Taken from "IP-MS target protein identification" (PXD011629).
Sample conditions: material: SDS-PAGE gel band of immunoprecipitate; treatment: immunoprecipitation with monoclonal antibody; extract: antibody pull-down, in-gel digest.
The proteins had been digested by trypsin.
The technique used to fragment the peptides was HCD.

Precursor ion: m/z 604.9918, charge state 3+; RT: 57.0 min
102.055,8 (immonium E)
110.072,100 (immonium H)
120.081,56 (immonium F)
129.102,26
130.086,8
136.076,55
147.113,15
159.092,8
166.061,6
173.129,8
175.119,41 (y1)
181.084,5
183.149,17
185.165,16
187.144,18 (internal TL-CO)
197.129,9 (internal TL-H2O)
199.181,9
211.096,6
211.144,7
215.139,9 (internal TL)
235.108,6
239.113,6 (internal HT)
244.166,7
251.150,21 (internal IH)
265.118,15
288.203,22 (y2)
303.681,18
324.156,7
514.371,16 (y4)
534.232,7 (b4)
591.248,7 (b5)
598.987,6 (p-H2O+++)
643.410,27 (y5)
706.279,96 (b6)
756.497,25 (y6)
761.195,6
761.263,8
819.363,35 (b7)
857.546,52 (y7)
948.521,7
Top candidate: DRFDGDIHTLELLLR
Match confidence: confident, 99%
Competing matches: -
PTMs: none | Elemental formula: C80H129N23O25 | Intensity explained: 68% | Neutral mass: 1811.954 Da